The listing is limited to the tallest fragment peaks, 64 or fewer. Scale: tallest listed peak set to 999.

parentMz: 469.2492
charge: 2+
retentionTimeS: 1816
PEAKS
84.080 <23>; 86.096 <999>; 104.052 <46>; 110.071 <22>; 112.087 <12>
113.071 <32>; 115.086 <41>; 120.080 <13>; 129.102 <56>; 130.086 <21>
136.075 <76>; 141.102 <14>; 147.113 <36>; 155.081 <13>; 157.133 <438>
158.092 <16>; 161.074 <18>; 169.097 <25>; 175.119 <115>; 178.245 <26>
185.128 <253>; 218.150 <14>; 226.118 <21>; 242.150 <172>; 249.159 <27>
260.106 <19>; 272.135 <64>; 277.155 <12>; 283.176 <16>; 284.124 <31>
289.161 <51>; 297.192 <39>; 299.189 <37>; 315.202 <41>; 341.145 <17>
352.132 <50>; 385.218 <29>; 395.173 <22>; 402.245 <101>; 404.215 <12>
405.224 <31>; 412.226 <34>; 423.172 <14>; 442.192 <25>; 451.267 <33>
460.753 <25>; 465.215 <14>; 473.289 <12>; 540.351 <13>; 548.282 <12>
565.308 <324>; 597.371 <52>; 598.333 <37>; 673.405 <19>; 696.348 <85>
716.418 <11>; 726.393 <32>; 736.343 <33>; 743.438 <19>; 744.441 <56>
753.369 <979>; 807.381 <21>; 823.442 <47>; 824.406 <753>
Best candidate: IAGMYINR 99%
PTMs: none; Formula: C41H68N12O11S; Precursor error: -1.4 ppm; Matched intensity: 82%; Taxon: Prevotella intermedia; Order taken from the database: none
Fragment ions:
86.096 → L/I immonium
104.052 → M immonium
112.087 → R-NH3 immonium
136.075 → Y immonium
157.133 → a2
158.092 → y1-NH3
175.119 → y1
185.128 → b2
242.150 → b3
249.159 → internal-YI-CO
260.106 → internal-AGM
272.135 → y2-NH3
277.155 → internal-YI
289.161 → y2
352.132 → internal-GMY
385.218 → y3-NH3
402.245 → y3
465.215 → internal-GMYI
548.282 → y4-NH3
565.308 → y4
696.348 → y5
736.343 → y6-NH3
753.369 → y6
807.381 → y7-NH3
824.406 → y7

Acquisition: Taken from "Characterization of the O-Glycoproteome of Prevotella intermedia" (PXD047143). Organism: Prevotella intermedia ATCC 25611 = DSM 20706. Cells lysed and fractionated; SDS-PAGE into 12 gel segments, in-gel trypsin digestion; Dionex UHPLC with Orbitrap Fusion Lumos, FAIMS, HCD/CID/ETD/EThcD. Peptides were generated by digestion with trypsin. Analysis was carried out on Orbitrap Fusion Lumos.